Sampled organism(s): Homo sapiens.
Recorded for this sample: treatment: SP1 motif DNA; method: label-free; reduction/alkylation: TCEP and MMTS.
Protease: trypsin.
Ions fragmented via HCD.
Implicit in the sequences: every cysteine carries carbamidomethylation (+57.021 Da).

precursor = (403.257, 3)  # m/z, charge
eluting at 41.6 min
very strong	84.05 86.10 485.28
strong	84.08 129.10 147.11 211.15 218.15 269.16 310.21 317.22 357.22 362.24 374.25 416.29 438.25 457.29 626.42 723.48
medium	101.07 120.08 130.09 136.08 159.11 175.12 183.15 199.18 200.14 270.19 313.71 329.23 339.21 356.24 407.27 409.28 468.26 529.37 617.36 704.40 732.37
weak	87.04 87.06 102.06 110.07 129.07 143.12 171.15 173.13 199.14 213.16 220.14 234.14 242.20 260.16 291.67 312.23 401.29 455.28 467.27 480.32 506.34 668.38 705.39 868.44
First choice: RLSQPPLVVAK, 99%
Cleavages seen: 9 of 10
Protein: Methylcytosine dioxygenase TET1 (TET1, Q8NFU7)
Taxon: Homo sapiens
Neutral mass: 1206.749 Da
Stretches of unproven order: R1-L2
Peaks accounted for: y1 (147.11); y2 (218.15); y3 (317.22); y3++ (159.11); y4 (416.29); y5 (529.37); y6 (626.42); y6++ (313.71); y7 (723.48); y7++ (362.24); b2 (270.19); b3 (357.22); b4 (485.28); b5++ (291.67); y1-H2O (129.10); y1-NH3 (130.09); y2-H2O (200.14); b3-H2O (339.21); b4-H2O (467.27); b4-NH3 (468.26); b4-H2O++ (234.14); a2 (242.20); a3 (329.23); a4 (457.29); int. VV-CO (171.15); int. PL-CO (183.15); int. VV (199.14); int. PL (211.15); int. LV (213.16); int. PLV (310.21); int. LVV (312.23); int. PPLV (407.27); int. PLVV (409.28); int. PLVVA (480.32); int. PPLVV (506.34); Q-NH3 immonium (84.05); K-NH3 immonium (84.08); L/I immonium (86.10); Q immonium (101.07)